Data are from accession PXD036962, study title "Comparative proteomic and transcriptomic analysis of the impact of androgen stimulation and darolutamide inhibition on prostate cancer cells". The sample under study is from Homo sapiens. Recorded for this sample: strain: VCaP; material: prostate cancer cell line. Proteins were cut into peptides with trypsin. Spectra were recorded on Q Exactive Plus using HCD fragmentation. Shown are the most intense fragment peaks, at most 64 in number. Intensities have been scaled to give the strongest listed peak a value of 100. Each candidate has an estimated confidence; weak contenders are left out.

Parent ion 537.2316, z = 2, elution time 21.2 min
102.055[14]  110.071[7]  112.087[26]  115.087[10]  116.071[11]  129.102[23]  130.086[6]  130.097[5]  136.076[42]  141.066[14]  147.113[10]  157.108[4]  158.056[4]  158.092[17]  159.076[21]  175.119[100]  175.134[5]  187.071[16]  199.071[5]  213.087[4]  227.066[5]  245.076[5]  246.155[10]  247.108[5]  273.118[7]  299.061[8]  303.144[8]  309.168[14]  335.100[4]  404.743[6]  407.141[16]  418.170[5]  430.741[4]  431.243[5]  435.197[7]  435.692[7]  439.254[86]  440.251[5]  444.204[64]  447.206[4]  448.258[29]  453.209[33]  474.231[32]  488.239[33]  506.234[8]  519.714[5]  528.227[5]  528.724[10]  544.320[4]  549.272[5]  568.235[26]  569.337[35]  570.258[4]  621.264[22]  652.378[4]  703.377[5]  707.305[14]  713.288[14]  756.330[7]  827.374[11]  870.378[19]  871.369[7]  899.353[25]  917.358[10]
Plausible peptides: {"GEYRDYDR": "fairly confident"}
Monoisotopic mass: 1072.4574 Da | Precursor mass error: -8.1 ppm | Matched intensity: 49% | Taxon: Homo sapiens | Order not shown by the fragments: G1-E2, Y3-R4, Y6-D7
Fragment assignments: 102.055: Imm-E; 112.087: Imm-R-NH3; 136.076: Imm-Y; 157.108: y1-H2O+; 158.092: y1-NH3+; 159.076: a2+; 175.119: y1+; 187.071: b2+; 273.118: y2-NH3+; 435.197: y3-H2O+; 435.692: y6-NH3++; 444.204: y6++; 453.209: y3+; 506.234: b4+; 528.227: prec-H2O++; 528.724: prec-NH3++; 568.235: y4+; 621.264: b5+; 707.305: y5-NH3+; 870.378: y6-NH3+; 899.353: b7+